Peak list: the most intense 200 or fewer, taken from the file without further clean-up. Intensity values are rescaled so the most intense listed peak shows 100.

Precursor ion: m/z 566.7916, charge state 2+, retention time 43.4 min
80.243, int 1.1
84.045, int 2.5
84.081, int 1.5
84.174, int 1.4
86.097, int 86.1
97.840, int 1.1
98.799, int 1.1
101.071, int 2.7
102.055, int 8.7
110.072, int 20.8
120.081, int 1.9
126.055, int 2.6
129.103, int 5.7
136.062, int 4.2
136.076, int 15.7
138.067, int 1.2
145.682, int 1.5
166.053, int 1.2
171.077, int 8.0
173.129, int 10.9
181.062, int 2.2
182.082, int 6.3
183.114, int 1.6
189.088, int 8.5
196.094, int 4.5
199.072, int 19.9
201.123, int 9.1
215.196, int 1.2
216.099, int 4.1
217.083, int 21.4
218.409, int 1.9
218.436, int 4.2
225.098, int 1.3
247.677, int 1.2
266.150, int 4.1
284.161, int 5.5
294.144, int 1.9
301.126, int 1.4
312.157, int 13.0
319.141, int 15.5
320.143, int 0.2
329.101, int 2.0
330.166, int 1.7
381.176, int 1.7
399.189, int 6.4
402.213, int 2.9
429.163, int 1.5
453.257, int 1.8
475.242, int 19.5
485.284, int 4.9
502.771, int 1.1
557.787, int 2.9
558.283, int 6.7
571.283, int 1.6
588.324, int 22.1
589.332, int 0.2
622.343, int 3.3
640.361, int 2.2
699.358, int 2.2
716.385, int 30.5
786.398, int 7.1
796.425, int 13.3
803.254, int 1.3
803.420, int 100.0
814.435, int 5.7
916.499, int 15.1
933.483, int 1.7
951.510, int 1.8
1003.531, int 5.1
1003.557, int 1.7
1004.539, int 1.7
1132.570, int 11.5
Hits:
* ESISQLRHY [0.99]
Modifications: none | Formula: C49H77N15O16 | Monoisotopic mass: 1131.5673 Da | From protein: MICOS complex subunit MIC26 (APOO, Q9BUR5)
Peak annotations: [(84.045, "E-H2O immonium"), (86.097, "L/I immonium"), (101.071, "Q immonium"), (102.055, "a(1)"), (110.072, "H immonium"), (136.076, "Y immonium"), (173.129, "SI-CO internal"), (182.082, "y(1)"), (183.114, "SI-H2O internal"), (189.088, "a(2)"), (199.072, "b(2)-H2O"), (201.123, "SI internal"), (216.099, "SQ internal"), (217.083, "b(2)"), (312.157, "b(3)-H2O"), (319.141, "y(2)"), (320.143, "y(2) iso1"), (330.166, "b(3)"), (399.189, "b(4)-H2O"), (402.213, "y(6)++"), (475.242, "y(3)"), (485.284, "SQLR internal"), (557.787, "precursor-H2O++"), (558.283, "precursor-NH3++"), (588.324, "y(4)"), (589.332, "y(4) iso1"), (699.358, "y(5)-NH3"), (716.385, "y(5)"), (786.398, "y(6)-NH3"), (796.425, "b(7)-H2O"), (803.420, "y(6)"), (814.435, "b(7)"), (916.499, "y(7)"), (933.483, "b(8)-H2O"), (951.510, "b(8)"), (1003.531, "y(8)"), (1004.539, "y(8) iso1"), (1132.570, "precursor")]

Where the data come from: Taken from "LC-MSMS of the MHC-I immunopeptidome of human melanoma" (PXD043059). Organism: Homo sapiens. Sample details: extract: MHC class I immunoprecipitated peptides. The peptides went into the measurement without being digested by a protease. Spectrometer: orbitrap.